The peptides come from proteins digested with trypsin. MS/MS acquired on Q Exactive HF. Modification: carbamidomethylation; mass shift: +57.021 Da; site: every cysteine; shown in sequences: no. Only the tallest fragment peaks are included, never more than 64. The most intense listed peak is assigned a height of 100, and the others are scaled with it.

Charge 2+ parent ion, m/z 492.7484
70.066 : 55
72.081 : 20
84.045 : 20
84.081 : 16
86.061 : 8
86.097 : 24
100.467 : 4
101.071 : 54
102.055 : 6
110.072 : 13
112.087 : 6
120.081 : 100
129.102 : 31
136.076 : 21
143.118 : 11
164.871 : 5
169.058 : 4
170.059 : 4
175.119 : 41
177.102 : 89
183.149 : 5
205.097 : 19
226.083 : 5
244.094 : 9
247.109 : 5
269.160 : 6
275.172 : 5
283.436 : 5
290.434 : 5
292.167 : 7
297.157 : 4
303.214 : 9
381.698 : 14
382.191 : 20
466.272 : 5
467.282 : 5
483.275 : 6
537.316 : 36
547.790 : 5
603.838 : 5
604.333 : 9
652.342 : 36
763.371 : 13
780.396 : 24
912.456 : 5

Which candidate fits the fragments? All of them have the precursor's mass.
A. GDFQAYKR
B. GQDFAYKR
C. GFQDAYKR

Candidate C: GFQDAYKR. Matched b and y ions stand at 5 for A, 5 for B and 8 for C.

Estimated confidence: almost certain
Annotated peaks: 84.045 -> imm(Q-NH3); 84.081 -> imm(K-NH3); 101.071 -> imm(Q); 112.087 -> imm(R-NH3); 120.081 -> imm(F); 136.076 -> imm(Y); 175.119 -> y_1; 177.102 -> a_2; 205.097 -> b_2; 244.094 -> int. QD; 269.160 -> y_4(2+); 292.167 -> int. YK; 303.214 -> y_2; 381.698 -> y_6-H2O(2+); 382.191 -> y_6-NH3(2+); 466.272 -> y_3; 537.316 -> y_4; 652.342 -> y_5; 763.371 -> y_6-NH3; 780.396 -> y_6